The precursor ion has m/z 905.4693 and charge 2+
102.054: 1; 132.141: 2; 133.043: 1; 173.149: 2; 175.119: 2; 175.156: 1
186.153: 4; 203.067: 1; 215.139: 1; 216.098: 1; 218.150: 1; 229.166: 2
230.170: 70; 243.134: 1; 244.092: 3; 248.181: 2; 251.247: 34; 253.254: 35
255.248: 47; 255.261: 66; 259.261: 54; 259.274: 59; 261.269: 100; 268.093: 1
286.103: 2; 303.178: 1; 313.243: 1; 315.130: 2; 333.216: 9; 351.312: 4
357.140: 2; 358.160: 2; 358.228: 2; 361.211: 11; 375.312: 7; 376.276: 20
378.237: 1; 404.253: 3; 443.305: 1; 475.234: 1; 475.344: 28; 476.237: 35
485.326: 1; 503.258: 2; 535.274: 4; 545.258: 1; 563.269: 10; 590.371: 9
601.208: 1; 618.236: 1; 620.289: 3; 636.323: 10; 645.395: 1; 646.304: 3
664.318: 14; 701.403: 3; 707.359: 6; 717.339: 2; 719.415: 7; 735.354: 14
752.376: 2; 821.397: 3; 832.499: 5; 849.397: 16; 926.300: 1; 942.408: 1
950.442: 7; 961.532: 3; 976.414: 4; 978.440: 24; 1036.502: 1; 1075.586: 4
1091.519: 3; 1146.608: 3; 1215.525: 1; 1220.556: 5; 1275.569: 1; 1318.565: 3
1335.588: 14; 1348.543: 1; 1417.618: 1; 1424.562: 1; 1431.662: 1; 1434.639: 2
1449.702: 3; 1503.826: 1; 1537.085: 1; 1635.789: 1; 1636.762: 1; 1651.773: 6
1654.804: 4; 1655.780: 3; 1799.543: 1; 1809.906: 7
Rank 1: (+229.16)-MDSTANEIEDVK(+229.16) - 0.99
PTMs: a TMT 6/10/11-plex tag on the N-terminus and a TMT 6/10/11-plex tag on K12
Calculated monoisotopic mass: 1808.9232 Da
Precursor mass error: +0.5 ppm
Intensity explained: 41%
Bond coverage: 11 of 11
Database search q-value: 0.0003
Precursor neutral mass: 1808.924 Da
Ions assigned: 230.170 (cleaved tag), 476.237 (b2), 475.344 (y2), 978.440 (b7), 376.276 (y1), 849.397 (b6), 1335.588 (b10), 735.354 (b5), 664.318 (b4), 361.211 (b1), 563.269 (b3), 636.323 (a4), 333.216 (a1), 590.371 (y3), 950.442 (a7), 719.415 (y4), 707.359 (a5), 1220.556 (b9), 832.499 (y5), 535.274 (a3), 1075.586 (y7), 821.397 (a6), 1091.519 (b8), 1318.565 (b10-NH3), 701.403 (y4-H2O), 961.532 (y6), 646.304 (b4-H2O), 717.339 (b5-H2O), 315.130 (internal ANE), 358.160 (internal IED), 545.258 (b3-H2O), 102.054 (imm. E)

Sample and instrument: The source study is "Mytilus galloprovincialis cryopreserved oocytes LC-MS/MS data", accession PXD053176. Species of origin: Mytilus galloprovincialis. Experimental condition: material: oocytes; multiplexed conditions: seawater control, DMSO 1.5 M, ethylene glycol 1.5 M, each cryoprotectant with flash freezing or monitored slow freezing; fraction: 3. Proteolysis: trypsin. Spectrometer: LTQ Orbitrap Elite.